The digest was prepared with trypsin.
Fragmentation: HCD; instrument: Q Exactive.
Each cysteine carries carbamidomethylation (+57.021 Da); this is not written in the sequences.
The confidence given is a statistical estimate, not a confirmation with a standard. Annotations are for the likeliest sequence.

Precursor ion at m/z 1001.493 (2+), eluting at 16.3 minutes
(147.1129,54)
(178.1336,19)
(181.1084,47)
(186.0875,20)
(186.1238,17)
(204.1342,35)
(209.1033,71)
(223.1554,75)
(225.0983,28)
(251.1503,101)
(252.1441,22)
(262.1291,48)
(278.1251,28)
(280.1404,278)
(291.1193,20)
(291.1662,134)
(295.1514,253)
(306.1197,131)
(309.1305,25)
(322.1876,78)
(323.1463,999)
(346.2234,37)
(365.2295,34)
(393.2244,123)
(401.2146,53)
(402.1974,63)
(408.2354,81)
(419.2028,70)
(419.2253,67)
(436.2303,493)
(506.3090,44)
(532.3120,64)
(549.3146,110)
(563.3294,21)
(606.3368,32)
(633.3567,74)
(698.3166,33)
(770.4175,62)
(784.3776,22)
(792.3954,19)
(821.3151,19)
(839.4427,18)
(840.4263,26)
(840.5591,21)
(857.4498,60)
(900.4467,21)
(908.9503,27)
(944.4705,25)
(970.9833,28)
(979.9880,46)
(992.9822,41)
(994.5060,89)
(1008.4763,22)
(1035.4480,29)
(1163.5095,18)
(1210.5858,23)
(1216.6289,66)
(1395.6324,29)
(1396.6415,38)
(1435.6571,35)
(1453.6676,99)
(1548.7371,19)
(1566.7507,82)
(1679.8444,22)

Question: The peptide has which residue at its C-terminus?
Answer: Lysine, i.e. K.

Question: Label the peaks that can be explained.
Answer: 147.1129 (y1) | 204.1342 (y2) | 291.1662 (y3) | 419.2253 (y4) | 532.3120 (y5) | 633.3567 (y6) | 770.4175 (y7) | 857.4498 (y8) | 994.5060 (y9) | 1210.5858 (y11) | 1396.6415 (y13) | 1453.6676 (y14) | 1566.7507 (y15) | 1679.8444 (y16) | 840.4263 (y16++) | 908.9503 (y17++) | 944.4705 (y18++) | 186.0875 (b2) | 323.1463 (b3) | 436.2303 (b4) | 549.3146 (b5) | 606.3368 (b6) | 792.3954 (b8) | 1008.4763 (b10) | 186.1238 (y2-H2O) | 401.2146 (y4-H2O) | 402.1974 (y4-NH3) | 839.4427 (y8-H2O) | 1435.6571 (y14-H2O) | 1548.7371 (y15-H2O) | 295.1514 (a3) | 408.2354 (a4) | 992.9822 (parent-NH3++) | 181.1084 (int. AH-CO) | 209.1033 (int. AH) | 223.1554 (int. HL-CO) | 225.0983 (int. HS) | 251.1503 (int. HL) | 322.1876 (int. AHL)

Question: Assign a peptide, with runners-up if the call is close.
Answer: [+43.0058]-AAHLLGGETDHSHTLQSGK
Certainty: good

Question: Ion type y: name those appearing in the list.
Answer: y1, y2, y3, y4, y5, y6, y7, y8, y9, y11, y13, y14, y15, y16, y17 and y18.